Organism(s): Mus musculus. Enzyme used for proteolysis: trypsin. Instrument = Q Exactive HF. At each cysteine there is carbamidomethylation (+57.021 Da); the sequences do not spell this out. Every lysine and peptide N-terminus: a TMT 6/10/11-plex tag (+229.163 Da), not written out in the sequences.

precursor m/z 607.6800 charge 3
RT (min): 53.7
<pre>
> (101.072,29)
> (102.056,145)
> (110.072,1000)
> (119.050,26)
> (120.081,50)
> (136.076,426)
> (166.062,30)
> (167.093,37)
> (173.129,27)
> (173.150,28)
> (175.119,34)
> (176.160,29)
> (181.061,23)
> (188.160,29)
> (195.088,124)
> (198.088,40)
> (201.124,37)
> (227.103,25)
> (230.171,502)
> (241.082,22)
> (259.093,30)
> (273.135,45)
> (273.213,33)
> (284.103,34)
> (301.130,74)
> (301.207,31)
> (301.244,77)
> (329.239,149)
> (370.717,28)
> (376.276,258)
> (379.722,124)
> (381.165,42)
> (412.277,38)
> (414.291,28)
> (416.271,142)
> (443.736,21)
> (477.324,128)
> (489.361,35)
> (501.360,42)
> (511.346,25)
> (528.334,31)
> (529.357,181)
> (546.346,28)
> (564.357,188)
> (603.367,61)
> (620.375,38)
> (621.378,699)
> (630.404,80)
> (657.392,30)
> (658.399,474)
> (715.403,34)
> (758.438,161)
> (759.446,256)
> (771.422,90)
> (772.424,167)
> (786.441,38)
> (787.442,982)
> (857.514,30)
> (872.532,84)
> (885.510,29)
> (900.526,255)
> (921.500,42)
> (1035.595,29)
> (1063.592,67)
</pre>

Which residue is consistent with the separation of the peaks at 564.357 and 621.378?
The gap amounts to 57.021; the matching residue is glycine (G) at residue mass 57.021.

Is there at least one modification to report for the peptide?
No, nothing to report.

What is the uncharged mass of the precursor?
From (m/z − 1.00728) × 3 we get 1820.018 Da.

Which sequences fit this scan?
VSLEEIYHGSTK
Confidence: near certain

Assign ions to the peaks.
102.056 imm(E) | 110.072 imm(H) | 136.076 imm(Y) | 167.093 int(HG-CO) | 173.129 int(SL-CO) | 195.088 int(HG) | 201.124 int(SL) | 230.171 tag ion | 241.082 int(EE-H2O) | 259.093 int(EE) | 273.135 int(YH-CO) | 301.130 int(YH) | 301.244 a1 | 329.239 b1 | 370.717 y5-H2O^2 | 376.276 y1 | 379.722 y5^2 | 416.271 b2 | 477.324 y2 | 501.360 a3 | 511.346 b3-H2O | 529.357 b3 | 546.346 y3-H2O | 564.357 y3 | 603.367 y4-H2O | 621.378 y4 | 630.404 a4 | 658.399 b4 | 758.438 y5 | 759.446 a5 | 787.442 b5 | 872.532 a6 | 900.526 b6 | 921.500 y6 | 1035.595 a7 | 1063.592 b7